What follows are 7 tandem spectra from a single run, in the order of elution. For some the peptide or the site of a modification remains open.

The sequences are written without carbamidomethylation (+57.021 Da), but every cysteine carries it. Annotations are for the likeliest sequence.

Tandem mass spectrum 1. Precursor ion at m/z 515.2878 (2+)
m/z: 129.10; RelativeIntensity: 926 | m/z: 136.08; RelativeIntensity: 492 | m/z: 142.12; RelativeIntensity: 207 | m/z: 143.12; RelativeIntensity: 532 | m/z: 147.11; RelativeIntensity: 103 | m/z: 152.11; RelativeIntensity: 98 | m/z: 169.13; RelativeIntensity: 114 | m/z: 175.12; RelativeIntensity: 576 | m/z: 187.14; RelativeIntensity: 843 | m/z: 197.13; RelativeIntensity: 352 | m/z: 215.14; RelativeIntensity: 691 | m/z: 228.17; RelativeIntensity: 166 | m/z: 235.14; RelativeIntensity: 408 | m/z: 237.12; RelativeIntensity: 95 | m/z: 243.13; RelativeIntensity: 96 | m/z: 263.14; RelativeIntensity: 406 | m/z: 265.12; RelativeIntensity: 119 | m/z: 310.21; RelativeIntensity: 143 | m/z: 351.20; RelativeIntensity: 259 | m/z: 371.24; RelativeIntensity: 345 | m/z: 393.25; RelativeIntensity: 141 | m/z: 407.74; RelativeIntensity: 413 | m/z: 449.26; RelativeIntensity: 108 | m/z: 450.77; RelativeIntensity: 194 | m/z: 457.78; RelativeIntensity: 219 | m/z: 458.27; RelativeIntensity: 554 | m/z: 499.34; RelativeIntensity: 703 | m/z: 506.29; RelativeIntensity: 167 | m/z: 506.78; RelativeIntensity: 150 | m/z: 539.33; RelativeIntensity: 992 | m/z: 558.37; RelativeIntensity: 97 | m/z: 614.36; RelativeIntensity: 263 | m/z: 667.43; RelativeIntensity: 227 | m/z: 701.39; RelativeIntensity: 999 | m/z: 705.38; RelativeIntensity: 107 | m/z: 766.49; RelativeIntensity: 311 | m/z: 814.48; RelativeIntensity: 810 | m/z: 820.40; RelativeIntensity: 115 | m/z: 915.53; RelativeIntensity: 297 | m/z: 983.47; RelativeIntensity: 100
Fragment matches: {"y1": 175.12, "y7 2+": 450.77, "b2": 243.13, "a2": 215.14, "precursor-H2O 2+": 506.29, "precursor-NH3 2+": 506.78}
Top hit: ELEDRIVR
Confidence in the match: very low
Close rivals: -

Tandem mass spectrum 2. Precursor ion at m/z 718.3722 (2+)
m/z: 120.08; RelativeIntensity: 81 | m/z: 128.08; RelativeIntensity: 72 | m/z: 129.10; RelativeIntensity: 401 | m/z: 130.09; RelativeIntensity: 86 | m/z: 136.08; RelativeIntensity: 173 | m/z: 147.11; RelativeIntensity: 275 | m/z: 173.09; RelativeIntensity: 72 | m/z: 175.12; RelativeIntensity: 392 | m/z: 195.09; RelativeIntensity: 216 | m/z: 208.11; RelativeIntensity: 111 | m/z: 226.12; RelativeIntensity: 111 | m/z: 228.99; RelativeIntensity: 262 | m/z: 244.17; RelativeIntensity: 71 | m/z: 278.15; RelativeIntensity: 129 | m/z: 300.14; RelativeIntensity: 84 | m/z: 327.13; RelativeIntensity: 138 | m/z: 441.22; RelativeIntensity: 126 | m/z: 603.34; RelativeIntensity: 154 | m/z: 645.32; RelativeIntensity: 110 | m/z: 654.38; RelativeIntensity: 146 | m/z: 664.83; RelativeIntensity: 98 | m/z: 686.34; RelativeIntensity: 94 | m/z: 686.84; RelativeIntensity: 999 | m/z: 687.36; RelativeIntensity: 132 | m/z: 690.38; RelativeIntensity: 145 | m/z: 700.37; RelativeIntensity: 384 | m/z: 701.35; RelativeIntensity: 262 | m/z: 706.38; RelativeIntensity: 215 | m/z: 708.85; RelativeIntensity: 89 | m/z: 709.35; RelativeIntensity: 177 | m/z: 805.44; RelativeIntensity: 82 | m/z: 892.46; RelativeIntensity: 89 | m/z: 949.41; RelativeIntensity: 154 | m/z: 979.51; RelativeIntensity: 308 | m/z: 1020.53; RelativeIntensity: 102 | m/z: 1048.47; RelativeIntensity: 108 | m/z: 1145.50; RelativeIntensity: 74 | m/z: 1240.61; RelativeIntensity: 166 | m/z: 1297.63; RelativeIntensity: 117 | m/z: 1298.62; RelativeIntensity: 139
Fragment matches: {"y1": 147.11, "y8": 706.38, "y9": 805.44, "y10": 892.46, "y11": 979.51, "b2": 173.09, "y1-H2O": 129.10, "y1-NH3": 130.09}
Top hit: ATGGGLSSVGGGSSTIK
Confidence in the match: fairly high
Close rivals: -
Intensity explained: 21% | Residues the ladder does not order: A1-T2, G3-L6, G10-I16

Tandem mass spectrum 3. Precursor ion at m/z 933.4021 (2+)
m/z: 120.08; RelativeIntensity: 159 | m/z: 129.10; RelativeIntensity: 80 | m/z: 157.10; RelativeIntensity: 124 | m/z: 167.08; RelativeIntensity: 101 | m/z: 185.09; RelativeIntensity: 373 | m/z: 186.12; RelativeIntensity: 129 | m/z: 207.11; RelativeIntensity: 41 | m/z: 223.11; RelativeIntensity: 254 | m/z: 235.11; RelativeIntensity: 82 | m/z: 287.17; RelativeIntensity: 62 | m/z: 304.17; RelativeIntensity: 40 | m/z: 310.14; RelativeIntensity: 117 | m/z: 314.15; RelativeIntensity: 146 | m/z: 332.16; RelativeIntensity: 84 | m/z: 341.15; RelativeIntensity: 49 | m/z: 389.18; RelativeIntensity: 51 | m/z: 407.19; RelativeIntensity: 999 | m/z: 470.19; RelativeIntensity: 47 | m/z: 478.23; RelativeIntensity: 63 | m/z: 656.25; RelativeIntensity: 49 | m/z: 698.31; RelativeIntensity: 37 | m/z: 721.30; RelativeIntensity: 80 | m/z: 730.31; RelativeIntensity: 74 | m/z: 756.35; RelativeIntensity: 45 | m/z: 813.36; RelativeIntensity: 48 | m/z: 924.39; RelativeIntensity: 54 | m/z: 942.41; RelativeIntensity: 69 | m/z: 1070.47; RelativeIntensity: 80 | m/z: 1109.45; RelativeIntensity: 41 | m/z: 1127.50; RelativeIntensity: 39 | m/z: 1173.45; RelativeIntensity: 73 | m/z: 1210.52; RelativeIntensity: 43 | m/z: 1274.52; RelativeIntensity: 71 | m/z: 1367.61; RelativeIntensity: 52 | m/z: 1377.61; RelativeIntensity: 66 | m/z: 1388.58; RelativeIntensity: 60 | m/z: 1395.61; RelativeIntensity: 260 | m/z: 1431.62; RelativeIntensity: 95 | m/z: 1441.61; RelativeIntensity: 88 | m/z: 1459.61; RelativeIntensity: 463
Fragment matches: {"y2": 223.11, "y3": 310.14, "y4": 407.19, "y5": 478.23, "y11": 924.39, "b2": 186.12, "b3": 287.17, "b8": 756.35, "b10": 942.41, "b12": 1070.47, "b13": 1127.50, "b14": 1274.52, "b16": 1388.58, "b17": 1459.61, "b17 2+": 730.31, "y4-H2O": 389.18, "y8-H2O": 721.30, "b17-CH4SO": 1395.61, "b17-H2O": 1441.61, "a17": 1431.62, "internal PS-CO": 157.10, "internal PS-H2O": 167.08, "internal PS": 185.09, "internal SF-CO": 207.11, "internal SF": 235.11, "internal PSF-H2O": 314.15, "internal PSF": 332.16, "internal PGGE": 341.15, "internal PGGEE": 470.19, "Imm-F": 120.08}
Top hit: GKTPGGEEGEGAGM[Oxidation]GGAPSFG
Confidence in the match: high
Close rivals: -
Intensity explained: 89% | Residues the ladder does not order: G1-K2, P4-E8, G9-E10, G11-A12, F20-G21

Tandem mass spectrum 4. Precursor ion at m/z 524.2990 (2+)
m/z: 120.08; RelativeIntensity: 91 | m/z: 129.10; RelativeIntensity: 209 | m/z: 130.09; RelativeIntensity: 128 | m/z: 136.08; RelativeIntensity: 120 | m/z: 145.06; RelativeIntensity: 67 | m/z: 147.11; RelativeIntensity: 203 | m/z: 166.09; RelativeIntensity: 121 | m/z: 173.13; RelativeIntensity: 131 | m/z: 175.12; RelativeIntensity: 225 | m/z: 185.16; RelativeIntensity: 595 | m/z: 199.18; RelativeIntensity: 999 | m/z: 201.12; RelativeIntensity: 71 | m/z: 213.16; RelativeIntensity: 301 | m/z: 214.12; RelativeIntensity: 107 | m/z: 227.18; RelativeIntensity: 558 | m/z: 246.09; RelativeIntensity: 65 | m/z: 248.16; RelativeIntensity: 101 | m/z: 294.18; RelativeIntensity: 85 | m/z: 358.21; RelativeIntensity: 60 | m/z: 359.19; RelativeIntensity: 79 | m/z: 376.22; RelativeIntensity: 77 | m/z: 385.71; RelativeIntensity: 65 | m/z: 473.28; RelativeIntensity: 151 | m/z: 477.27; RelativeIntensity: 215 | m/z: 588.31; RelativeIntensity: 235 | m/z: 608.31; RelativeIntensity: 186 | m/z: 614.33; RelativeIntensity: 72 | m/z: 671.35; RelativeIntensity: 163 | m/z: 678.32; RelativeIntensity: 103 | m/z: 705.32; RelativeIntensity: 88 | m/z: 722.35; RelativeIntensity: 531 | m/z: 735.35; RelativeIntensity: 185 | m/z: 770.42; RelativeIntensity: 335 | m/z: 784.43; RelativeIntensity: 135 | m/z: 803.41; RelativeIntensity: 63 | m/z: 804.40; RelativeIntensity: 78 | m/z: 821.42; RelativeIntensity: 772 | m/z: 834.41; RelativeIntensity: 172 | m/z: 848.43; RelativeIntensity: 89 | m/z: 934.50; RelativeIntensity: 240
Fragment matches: {"y1": 147.11, "y2": 248.16, "y3": 376.22, "y4": 477.27, "y5": 608.31, "y6": 722.35, "y7": 821.42, "y8": 934.50, "b2": 227.18, "y1-H2O": 129.10, "y1-NH3": 130.09, "y3-H2O": 358.21, "y3-NH3": 359.19, "y6-NH3": 705.32, "y7-H2O": 803.41, "y7-NH3": 804.40, "a2": 199.18, "internal VN": 214.12, "internal NM": 246.09}
Top hit: ILVNMTQTK
Confidence in the match: high
Close rivals: -
Intensity explained: 58% | Residues the ladder does not order: none
Probable second peptide in the scan: LVVM[Oxidation]DAINR, charge 2, m/z 523.79; its peaks: y1 175.12, b2 213.16, y4 473.28, y5 588.31, y6 735.35, y7 834.41

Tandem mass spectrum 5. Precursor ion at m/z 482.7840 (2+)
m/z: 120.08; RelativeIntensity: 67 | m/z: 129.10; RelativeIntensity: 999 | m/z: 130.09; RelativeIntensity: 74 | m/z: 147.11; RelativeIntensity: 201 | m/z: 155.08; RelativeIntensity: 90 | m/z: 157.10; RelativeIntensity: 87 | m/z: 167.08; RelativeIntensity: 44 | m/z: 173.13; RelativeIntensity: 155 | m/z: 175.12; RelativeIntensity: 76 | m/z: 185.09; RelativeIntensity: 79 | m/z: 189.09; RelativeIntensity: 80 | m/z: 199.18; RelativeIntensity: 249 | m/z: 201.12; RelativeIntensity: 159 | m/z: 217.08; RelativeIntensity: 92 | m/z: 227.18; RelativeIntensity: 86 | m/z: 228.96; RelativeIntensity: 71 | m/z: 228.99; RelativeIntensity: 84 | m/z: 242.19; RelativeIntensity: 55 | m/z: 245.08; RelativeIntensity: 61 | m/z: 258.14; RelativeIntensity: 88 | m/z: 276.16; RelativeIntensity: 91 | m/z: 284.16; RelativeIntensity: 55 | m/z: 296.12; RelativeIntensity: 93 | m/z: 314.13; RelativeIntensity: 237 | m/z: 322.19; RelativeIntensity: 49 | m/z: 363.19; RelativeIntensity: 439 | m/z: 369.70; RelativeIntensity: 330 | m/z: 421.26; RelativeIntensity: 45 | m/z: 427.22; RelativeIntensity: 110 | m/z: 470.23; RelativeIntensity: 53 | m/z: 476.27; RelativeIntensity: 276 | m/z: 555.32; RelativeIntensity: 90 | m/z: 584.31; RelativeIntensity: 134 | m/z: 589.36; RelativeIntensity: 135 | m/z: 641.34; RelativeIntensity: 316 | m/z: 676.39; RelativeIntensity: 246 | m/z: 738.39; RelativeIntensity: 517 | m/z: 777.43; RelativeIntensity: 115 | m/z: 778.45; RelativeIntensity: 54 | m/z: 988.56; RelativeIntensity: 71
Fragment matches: {"y1": 175.12, "y2": 322.19, "y3": 421.26, "y4": 584.31, "y5": 641.34, "y6": 738.39, "y6 2+": 369.70, "b2": 227.18, "a2": 199.18, "Imm-F": 120.08}
Top hit: ILPGYVFR
Confidence in the match: fairly high
Close rivals: -
Intensity explained: 29% | Residues the ladder does not order: none

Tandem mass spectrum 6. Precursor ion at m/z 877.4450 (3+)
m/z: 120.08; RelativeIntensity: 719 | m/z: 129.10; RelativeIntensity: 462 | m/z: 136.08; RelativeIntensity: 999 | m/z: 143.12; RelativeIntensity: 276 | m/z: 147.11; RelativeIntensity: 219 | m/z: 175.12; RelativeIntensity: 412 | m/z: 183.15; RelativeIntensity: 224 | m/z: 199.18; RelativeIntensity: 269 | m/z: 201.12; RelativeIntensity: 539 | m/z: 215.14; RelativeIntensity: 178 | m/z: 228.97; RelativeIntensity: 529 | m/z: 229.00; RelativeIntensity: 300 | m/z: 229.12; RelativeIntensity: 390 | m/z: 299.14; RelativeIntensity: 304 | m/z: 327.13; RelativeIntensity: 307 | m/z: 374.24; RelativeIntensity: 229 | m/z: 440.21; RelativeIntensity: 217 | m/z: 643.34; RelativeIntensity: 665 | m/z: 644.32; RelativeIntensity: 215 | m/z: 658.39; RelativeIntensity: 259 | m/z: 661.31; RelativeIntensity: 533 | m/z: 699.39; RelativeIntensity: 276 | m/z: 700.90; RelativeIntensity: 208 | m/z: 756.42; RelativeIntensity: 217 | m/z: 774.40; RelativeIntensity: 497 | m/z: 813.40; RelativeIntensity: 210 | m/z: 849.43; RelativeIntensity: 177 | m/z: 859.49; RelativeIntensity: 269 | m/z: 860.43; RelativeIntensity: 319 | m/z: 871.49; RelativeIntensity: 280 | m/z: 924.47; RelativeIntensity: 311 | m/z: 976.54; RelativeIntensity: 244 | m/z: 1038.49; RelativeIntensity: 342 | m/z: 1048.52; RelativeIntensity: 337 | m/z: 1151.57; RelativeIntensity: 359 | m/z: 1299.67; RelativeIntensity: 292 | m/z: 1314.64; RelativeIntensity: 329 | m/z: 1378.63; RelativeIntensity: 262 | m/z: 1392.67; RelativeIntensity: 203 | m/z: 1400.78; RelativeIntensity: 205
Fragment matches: none
Top hit: no confident match

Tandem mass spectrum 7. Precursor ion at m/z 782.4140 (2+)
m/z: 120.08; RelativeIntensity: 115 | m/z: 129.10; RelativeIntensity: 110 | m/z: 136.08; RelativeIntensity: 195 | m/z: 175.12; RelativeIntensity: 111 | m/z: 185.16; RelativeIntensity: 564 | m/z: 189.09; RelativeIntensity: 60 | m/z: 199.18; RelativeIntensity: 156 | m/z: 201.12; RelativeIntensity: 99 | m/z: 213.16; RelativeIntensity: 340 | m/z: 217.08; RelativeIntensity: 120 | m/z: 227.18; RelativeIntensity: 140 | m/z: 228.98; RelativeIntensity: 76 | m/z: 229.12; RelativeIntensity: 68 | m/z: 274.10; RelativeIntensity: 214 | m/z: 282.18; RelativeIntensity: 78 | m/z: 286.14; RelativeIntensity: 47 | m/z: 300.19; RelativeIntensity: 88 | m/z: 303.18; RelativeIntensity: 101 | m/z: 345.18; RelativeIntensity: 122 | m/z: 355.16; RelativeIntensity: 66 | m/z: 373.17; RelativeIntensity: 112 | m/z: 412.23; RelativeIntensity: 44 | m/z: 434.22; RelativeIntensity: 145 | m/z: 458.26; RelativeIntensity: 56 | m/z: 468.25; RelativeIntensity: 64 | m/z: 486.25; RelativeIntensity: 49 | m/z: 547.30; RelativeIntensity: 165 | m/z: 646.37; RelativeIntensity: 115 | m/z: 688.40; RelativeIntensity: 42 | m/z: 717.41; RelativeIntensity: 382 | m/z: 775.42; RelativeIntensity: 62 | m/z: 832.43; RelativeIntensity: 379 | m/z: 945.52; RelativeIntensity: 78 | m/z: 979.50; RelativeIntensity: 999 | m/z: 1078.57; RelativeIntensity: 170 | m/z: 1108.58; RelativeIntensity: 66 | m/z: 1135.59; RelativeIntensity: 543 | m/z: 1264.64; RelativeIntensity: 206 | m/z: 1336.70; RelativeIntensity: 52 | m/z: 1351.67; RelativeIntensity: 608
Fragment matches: {"y1": 175.12, "y3": 303.18, "y4": 434.22, "y5": 547.30, "y6": 646.37, "y7": 717.41, "y8": 832.43, "y9": 979.50, "y10": 1078.57, "y11": 1135.59, "y12": 1264.64, "y13": 1351.67, "b2": 213.16, "b3": 300.19, "b5": 486.25, "b3-H2O": 282.18, "b5-H2O": 468.25, "a2": 185.16, "a5": 458.26, "internal SE-CO": 189.09, "internal LS": 201.12, "internal SE": 217.08, "internal SEG": 274.10, "internal EGV": 286.14, "internal SEGV": 373.17, "Imm-F": 120.08}
Top hit: VLSEGVFDAVIMGAR
Confidence in the match: high
Close rivals: -
Intensity explained: 82% | Residues the ladder does not order: V1-L2, G13-A14

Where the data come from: Sample details: organism: Metallosphaera javensis and Candidatus Micrarchaeota ARM-1; material: whole cells; treatment: co-culture with symbiont ARM-1. Proteolysis: trypsin. Run on Orbitrap Exploris 480, fragmented with HCD.